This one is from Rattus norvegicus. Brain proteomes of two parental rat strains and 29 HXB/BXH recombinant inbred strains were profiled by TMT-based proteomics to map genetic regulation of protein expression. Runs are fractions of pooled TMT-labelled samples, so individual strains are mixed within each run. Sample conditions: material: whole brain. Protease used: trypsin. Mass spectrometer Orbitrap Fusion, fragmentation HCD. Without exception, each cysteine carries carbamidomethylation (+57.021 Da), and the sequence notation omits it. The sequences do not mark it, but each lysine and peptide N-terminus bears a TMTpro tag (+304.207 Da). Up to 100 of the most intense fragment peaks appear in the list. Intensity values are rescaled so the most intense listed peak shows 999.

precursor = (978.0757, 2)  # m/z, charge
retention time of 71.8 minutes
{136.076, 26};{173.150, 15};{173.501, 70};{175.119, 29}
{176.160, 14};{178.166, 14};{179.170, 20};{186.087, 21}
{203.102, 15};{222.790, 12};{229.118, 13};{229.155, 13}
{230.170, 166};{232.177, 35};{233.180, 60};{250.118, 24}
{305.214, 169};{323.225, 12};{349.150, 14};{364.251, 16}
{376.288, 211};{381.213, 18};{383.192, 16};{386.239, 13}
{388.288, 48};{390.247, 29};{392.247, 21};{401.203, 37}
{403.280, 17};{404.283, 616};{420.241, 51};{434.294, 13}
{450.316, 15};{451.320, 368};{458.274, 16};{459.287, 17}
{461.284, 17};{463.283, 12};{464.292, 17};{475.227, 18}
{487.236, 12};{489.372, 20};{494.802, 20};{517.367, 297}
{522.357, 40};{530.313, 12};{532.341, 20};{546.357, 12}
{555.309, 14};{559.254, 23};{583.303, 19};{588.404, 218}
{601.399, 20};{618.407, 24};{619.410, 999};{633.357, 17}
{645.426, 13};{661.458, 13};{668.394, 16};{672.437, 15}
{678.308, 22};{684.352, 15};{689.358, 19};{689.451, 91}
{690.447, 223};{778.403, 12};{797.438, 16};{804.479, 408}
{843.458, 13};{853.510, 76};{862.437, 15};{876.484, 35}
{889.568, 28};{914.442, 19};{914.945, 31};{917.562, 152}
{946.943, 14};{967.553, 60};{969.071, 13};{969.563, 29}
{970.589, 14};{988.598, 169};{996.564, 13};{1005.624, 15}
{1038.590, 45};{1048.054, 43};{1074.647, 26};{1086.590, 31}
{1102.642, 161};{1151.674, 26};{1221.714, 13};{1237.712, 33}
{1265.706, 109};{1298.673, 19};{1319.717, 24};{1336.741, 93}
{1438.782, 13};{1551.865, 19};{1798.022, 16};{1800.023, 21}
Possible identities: {"VIATDLANYAPAK": "near certain"}
Theoretical neutral mass: 1954.1385 Da | Share of listed intensity explained: 78% | Bond coverage: 12 of 12 | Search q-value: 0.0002 | Neutral mass: 1954.137 Da
Peak identities: 451.320 -> y1; 522.357 -> y2; 619.410 -> y3; 690.447 -> y4; 853.510 -> y5; 967.553 -> y6; 1038.590 -> y7; 1151.674 -> y8; 1438.782 -> y11; 1551.865 -> y12; 404.283 -> b1; 517.367 -> b2; 588.404 -> b3; 689.451 -> b4; 804.479 -> b5; 917.562 -> b6; 988.598 -> b7; 1102.642 -> b8; 1265.706 -> b9; 1336.741 -> b10; 434.294 -> y1-NH3; 601.399 -> y3-H2O; 672.437 -> y4-H2O; 970.589 -> b7-H2O; 1319.717 -> b10-NH3; 376.288 -> a1; 489.372 -> a2; 661.458 -> a4; 889.568 -> a6; 1074.647 -> a8; 1237.712 -> a9; 969.071 -> precursor-H2O²⁺; 969.563 -> precursor-NH3²⁺; 186.087 -> AN internal; 229.118 -> DL internal; 349.150 -> ANY internal; 401.203 -> IATD internal; 136.076 -> imm. Y; 305.214 -> intact tag